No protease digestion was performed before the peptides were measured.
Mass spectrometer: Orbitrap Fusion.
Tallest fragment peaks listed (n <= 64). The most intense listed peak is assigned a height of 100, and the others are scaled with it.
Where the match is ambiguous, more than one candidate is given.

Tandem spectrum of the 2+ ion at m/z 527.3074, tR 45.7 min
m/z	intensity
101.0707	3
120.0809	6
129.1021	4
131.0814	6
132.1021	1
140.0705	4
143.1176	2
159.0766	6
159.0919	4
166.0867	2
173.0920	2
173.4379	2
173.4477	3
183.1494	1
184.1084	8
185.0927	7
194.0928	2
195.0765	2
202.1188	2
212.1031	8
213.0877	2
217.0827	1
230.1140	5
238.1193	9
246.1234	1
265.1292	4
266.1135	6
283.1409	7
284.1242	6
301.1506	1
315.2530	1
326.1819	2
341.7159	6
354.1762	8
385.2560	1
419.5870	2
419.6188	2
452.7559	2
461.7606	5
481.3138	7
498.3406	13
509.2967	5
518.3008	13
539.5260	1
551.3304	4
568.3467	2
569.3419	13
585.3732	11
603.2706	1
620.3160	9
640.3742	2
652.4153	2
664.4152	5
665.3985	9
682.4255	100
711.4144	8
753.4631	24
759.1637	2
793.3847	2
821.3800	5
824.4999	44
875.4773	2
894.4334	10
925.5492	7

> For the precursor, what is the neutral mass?
The expression (m/z − 1.00728) × 2 evaluates to 1052.600 Da.

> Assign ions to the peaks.
a1 = 101.07 | y1 = 132.10 | internal-TA = 173.09 | internal-PS = 185.09 | a2 = 202.12 | b2-H2O = 212.10 | b2-NH3 = 213.09 | b2 = 230.11 | b3-H2O = 283.14 | b3-NH3 = 284.12 | b3 = 301.15 | y6^2 = 341.72 | b4-H2O = 354.18 | b9-H2O^2 = 452.76 | b9^2 = 461.76 | y4-NH3 = 481.31 | y4 = 498.34 | precursor-H2O^2 = 518.30 | internal-PSPLR = 551.33 | y5-NH3 = 568.35 | y5 = 585.37 | y6-H2O = 664.42 | y6-NH3 = 665.40 | y6 = 682.43 | y7 = 753.46 | y8 = 824.50 | y9 = 925.55

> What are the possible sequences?
1) QTAAPSPLRL: secure, 99%

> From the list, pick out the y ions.
y1, y4, y5, y6, y7, y8 and y9.

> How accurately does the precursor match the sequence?
The computed m/z is 527.3062; the error is therefore +2.3 ppm.